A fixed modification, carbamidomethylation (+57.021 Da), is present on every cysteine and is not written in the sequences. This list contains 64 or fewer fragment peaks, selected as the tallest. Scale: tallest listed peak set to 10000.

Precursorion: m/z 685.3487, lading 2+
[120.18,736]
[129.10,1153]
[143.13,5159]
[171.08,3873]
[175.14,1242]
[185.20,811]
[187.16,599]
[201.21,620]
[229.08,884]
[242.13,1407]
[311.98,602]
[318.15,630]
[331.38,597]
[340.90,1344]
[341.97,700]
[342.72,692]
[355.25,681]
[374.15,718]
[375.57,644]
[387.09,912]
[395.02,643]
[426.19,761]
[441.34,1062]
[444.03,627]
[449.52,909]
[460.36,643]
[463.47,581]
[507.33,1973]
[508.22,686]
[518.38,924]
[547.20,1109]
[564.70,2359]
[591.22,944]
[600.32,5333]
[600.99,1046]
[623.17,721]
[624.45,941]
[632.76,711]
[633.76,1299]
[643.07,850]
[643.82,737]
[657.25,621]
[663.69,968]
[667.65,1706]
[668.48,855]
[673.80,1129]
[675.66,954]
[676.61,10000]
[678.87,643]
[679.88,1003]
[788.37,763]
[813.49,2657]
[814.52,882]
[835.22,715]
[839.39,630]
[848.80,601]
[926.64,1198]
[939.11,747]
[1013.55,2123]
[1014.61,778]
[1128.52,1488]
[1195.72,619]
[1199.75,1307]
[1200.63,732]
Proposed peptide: GIADSIEHCVLR, probability 99%
Modifications: only the fixed ones
Mass error: +0.6 ppm
Explained intensity: 55%
Bonds covered: 7 of 11
Order taken from the database: G1-I2, E7-H8, C9-L11
Labelled peaks: {"676.61": "precursor-H2O++", "600.32": "y10++", "143.13": "a2", "171.08": "b2", "813.49": "y6", "564.70": "y9++", "1013.55": "y8", "507.33": "y8++", "1128.52": "y9", "242.13": "b3", "1199.75": "y10", "175.14": "y1", "926.64": "y7", "547.20": "y4", "814.52": "y6 iso1", "1014.61": "y8 iso1", "426.19": "b5-H2O", "1200.63": "y10 iso1", "1195.72": "b11"}

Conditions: The sample was taken from Methylorubrum extorquens PA1. Cells lysed in 8 M urea by sonication, reduced with TCEP, alkylated with iodoacetamide, trypsin-digested, C18-desalted; nanoLC on a 50 cm EASY-Spray C18 column, Orbitrap Fusion DDA top-speed with HCD and ion-trap MS2. Conditions of this sample: strain: PA1; material: bacterial cells; setting: in planta (Arabidopsis thaliana phyllosphere). Digested with trypsin. Recorded with HCD fragmentation (instrument: Orbitrap Fusion). Fragments were measured at unit resolution, so match them within 0.5 m/z.